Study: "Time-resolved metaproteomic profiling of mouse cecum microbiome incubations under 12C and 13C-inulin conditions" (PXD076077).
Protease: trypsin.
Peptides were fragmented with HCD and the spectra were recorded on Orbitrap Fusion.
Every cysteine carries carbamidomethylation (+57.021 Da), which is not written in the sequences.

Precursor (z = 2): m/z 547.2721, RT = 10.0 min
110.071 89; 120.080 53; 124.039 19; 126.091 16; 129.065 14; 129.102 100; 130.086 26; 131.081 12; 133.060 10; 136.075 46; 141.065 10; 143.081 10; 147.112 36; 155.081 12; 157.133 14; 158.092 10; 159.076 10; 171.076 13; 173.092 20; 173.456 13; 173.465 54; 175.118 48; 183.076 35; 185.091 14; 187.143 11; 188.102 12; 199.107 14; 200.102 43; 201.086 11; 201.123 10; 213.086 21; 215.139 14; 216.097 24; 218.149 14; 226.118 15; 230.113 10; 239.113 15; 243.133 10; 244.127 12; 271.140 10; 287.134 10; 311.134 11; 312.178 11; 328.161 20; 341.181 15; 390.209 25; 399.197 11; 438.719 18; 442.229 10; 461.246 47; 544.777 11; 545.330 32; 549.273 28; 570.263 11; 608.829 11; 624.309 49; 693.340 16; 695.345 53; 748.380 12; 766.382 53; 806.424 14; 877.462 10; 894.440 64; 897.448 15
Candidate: AQQAAYAGTGR
Confidence in the match: 0.99
Modified residues: none
Elemental formula: C45H72N16O16
Theoretical neutral mass: 1092.5312 Da
Explained intensity: 40%
Backbone bonds with an ion: 7 of 10
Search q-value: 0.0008
Neutral mass: 1092.530 Da
What each peak is: 136.08 [imm(Y)] | 158.09 [y1-NH3] | 175.12 [y1] | 183.08 [b2-NH3] | 200.10 [b2] | 216.10 [int(GTG)] | 230.11 [int(AGT)] | 271.14 [int(QAA)] | 287.13 [int(AGTG)] | 311.13 [b3-NH3] | 328.16 [b3] | 390.21 [y4] | 399.20 [b4] | 438.72 [y9-H2O^2] | 461.25 [y5] | 624.31 [y6] | 695.35 [y7] | 766.38 [y8] | 894.44 [y9]